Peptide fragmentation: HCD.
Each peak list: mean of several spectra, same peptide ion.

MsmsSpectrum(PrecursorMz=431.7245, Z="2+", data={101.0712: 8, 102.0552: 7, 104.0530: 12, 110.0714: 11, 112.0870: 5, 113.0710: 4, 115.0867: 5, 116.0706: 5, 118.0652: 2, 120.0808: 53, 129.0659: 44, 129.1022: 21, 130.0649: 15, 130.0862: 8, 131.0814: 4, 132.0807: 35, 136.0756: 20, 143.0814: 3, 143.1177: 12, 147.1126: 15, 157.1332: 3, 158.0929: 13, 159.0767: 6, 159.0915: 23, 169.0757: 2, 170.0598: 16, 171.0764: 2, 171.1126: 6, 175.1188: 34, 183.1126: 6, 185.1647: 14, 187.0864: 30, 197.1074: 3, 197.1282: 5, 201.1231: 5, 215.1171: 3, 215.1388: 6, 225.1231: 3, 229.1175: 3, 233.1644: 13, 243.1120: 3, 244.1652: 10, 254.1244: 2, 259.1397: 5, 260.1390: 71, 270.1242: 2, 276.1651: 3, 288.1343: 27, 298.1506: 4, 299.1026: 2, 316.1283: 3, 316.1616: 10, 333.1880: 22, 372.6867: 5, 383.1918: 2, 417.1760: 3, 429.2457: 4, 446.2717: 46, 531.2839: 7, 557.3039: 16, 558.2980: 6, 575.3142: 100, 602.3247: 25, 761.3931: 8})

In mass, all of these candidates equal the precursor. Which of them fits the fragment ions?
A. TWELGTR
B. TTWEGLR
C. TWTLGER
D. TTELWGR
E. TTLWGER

Answer: A
Counting the matched b and y ions gives 8 for A, 2 for B, 4 for C, 3 for D and 2 for E.

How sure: very high
Fragment matches: 102.0552 E immonium; 112.0870 R-NH3 immonium; 131.0814 internal-GT-CO; 143.1177 internal-LG-CO; 158.0929 y(1)-NH3; 159.0767 internal-GT; 159.0915 W immonium; 171.1126 internal-LG; 175.1188 y(1); 259.1397 y(2)-NH3; 260.1390 a(2); 270.1242 b(2)-H2O; 276.1651 y(2); 288.1343 b(2); 316.1283 internal-WE; 316.1616 y(3)-NH3; 333.1880 y(3); 372.6867 y(6)-NH3++; 417.1760 b(3); 429.2457 y(4)-NH3; 446.2717 y(4); 557.3039 y(5)-H2O; 558.2980 y(5)-H2O 13C; 575.3142 y(5); 761.3931 y(6)